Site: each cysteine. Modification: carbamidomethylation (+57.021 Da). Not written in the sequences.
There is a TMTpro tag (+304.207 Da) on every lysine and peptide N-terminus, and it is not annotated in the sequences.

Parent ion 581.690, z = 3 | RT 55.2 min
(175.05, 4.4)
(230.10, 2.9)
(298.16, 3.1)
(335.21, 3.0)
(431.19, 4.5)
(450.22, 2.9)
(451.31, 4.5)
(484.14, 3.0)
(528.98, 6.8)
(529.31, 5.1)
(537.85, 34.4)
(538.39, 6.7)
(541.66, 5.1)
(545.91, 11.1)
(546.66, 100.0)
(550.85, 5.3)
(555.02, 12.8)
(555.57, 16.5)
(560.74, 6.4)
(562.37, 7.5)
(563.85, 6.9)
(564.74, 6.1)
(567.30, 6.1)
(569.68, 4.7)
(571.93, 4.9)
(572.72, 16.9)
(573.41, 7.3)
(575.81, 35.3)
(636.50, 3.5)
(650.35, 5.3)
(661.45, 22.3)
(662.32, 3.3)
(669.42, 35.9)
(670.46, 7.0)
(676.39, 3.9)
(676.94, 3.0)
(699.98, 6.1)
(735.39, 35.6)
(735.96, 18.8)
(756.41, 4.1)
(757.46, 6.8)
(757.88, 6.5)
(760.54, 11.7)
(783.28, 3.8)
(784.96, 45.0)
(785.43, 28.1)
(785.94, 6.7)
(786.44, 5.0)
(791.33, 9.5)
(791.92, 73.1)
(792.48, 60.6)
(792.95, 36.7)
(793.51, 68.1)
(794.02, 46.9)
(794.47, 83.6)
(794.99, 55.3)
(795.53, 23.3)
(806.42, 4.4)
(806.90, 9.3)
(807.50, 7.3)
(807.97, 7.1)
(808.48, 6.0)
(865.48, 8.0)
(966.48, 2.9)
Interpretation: SVAVVTGRPAGVAVR
ID confidence: 99%
PTMs: only the fixed ones | Elemental formula: C70[13C]7H136N22[15N]2O21 | Bond coverage: 7 of 14 | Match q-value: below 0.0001 | From protein: Trehalose 6-phosphate phosphatase (KY5_3677c, A0A291QB58) | Order not shown by the fragments: S1-A3, T6-R8, P9-V12
Annotated peaks:
(175.05, 4.4) "y1"
(230.10, 2.9) "?"
(298.16, 3.1) "?"
(335.21, 3.0) "y7 2+"
(431.19, 4.5) "?"
(450.22, 2.9) "?"
(451.31, 4.5) "?"
(484.14, 3.0) "?"
(528.98, 6.8) "?"
(529.31, 5.1) "?"
(537.85, 34.4) "b8 2+"
(538.39, 6.7) "?"
(541.66, 5.1) "?"
(545.91, 11.1) "?"
(546.66, 100.0) "?"
(550.85, 5.3) "?"
(555.02, 12.8) "?"
(555.57, 16.5) "?"
(560.74, 6.4) "?"
(562.37, 7.5) "b3"
(563.85, 6.9) "?"
(564.74, 6.1) "?"
(567.30, 6.1) "?"
(569.68, 4.7) "?"
(571.93, 4.9) "?"
(572.72, 16.9) "?"
(573.41, 7.3) "?"
(575.81, 35.3) "precursor-H2O 3+"
(636.50, 3.5) "?"
(650.35, 5.3) "?"
(661.45, 22.3) "b4"
(662.32, 3.3) "b4 isotope"
(669.42, 35.9) "y7"
(670.46, 7.0) "y7 isotope"
(676.39, 3.9) "?"
(676.94, 3.0) "?"
(699.98, 6.1) "b12 2+"
(735.39, 35.6) "b13 2+"
(735.96, 18.8) "?"
(756.41, 4.1) "?"
(757.46, 6.8) "?"
(757.88, 6.5) "?"
(760.54, 11.7) "b5"
(783.28, 3.8) "?"
(784.96, 45.0) "b14 2+"
(785.43, 28.1) "?"
(785.94, 6.7) "?"
(786.44, 5.0) "?"
(791.33, 9.5) "?"
(791.92, 73.1) "?"
(792.48, 60.6) "?"
(792.95, 36.7) "?"
(793.51, 68.1) "?"
(794.02, 46.9) "?"
(794.47, 83.6) "?"
(794.99, 55.3) "?"
(795.53, 23.3) "?"
(806.42, 4.4) "?"
(806.90, 9.3) "?"
(807.50, 7.3) "?"
(807.97, 7.1) "?"
(808.48, 6.0) "?"
(865.48, 8.0) "?"
(966.48, 2.9) "?"

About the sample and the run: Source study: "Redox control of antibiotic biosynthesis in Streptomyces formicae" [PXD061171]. Sample from Streptomyces formicae. Protease: trypsin. Fragment spectra were generated by CID and measured on Orbitrap Eclipse. Fragment m/z values are accurate only to about 0.5.